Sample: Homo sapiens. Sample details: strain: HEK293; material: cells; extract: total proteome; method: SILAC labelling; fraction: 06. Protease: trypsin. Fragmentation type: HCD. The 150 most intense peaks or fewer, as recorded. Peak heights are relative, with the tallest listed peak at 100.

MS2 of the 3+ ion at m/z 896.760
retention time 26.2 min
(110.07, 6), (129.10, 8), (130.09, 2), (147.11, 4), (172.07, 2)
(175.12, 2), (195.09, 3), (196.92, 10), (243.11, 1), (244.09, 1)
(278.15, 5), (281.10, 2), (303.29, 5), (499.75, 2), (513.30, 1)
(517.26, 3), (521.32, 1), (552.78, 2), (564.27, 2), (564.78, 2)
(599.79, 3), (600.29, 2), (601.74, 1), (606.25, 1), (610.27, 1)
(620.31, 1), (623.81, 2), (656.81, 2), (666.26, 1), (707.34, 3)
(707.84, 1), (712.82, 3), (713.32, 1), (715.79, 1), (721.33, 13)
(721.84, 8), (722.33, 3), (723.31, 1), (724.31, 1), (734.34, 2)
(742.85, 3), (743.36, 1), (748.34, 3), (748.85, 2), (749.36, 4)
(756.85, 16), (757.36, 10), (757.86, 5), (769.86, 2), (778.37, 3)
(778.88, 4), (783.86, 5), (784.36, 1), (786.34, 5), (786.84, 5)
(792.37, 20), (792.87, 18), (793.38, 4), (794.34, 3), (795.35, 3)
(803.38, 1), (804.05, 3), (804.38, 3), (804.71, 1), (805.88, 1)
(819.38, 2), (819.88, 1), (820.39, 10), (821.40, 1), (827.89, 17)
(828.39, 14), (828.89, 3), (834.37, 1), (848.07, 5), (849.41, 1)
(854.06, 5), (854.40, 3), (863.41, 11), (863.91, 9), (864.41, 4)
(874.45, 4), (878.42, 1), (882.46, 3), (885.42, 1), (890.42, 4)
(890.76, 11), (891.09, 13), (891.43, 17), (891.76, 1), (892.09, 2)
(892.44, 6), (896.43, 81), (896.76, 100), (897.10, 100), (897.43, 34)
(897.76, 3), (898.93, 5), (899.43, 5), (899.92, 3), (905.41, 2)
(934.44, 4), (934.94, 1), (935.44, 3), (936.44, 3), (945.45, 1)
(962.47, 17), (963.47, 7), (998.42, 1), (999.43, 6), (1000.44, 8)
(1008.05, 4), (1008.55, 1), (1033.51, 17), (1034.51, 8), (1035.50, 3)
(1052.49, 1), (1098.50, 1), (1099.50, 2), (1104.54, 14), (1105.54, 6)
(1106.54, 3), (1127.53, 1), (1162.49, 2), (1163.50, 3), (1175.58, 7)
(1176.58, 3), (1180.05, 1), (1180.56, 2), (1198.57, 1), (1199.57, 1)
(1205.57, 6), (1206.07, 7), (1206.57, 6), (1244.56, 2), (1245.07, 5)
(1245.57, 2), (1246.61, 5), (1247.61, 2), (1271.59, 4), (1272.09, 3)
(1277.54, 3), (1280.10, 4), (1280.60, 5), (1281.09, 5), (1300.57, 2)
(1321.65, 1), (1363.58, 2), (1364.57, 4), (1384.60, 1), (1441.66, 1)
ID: KAEQQQREEAGGEAAAAAAAERGEMK with an M+1 precursor
Certainty: highly likely
Alternative assignments: none in contention
Molecular formula: C107H179N37O42S
Calculated mass: 2686.2729 Da
Share of listed intensity explained: 81%
Protein match: AT-rich interactive domain-containing protein 1A (ARID1A, O14497)
Taxon: Homo sapiens
Observed mass: 2687.258 Da (M+1 peak)
Residues whose order the peaks leave open: Q4-E8, R22-E24
Peak identities: 129.10: y1-18, 130.09: y1-17, 147.11: y1, 244.09: int(GGE), 278.15: y2, 499.75: b8^2, 517.26: y10^2, 552.78: y11^2, 564.27: b9^2, 564.78: b9^2 M+1, 599.79: b10^2, 600.29: b10^2 M+1, 620.31: y5, 623.81: y13^2, 656.81: b12^2, 712.82: b13-17^2, 721.33: b13^2, 721.84: b13^2 M+1, 722.33: b13^2 M+2, 748.34: b14-17^2, 748.85: b14-17^2 M+1, 749.36: y6, 756.85: b14^2, 757.36: b14^2 M+1, 757.86: b14^2 M+2, 783.86: b15-17^2, 784.36: b15-17^2 M+1, 792.37: b15^2, 792.87: b15^2 M+1, 793.38: b15^2 M+2, 803.38: y7-17, 804.38: y7-17 M+1, 819.38: b16-17^2, 819.88: b16-17^2 M+1, 820.39: y7, 821.40: y7 M+1, 827.89: b16^2, 828.39: b16^2 M+1, 828.89: b16^2 M+2, 863.41: b17^2, 863.91: b17^2 M+1, 864.41: b17^2 M+2, 890.42: precursor-18^3, 890.76: precursor-17^3, 891.09: precursor-17^3 M+1, 891.43: precursor-17^3 M+2, 891.76: precursor-17^3 M+3, 896.43: precursor^3, 896.76: precursor^3 M+1, 897.10: precursor^3 M+2, 897.43: precursor^3 M+3, 898.93: b18^2, 899.43: b18^2 M+1, 899.92: b18^2 M+2, 934.44: b19^2, 934.94: b19^2 M+1, 945.45: y9-17, 962.47: y9, 963.47: y9 M+1, 1033.51: y10, 1034.51: y10 M+1, 1104.54: y11, 1105.54: y11 M+1, 1127.53: b9, 1175.58: y12, 1176.58: y12 M+1, 1180.05: y23^2, 1180.56: b10-18, 1198.57: b10, 1199.57: b10 M+1, 1205.57: b24^2, 1206.07: b24^2 M+1, 1206.57: b24^2 M+2, 1244.56: y24^2, 1245.07: y24^2 M+1, 1245.57: y24^2 M+2, 1246.61: y13, 1247.61: y13 M+1, 1271.59: y25-17^2, 1272.09: y25-17^2 M+1, 1280.10: y25^2, 1280.60: y25^2 M+1, 1281.09: y25^2 M+2, 1441.66: b13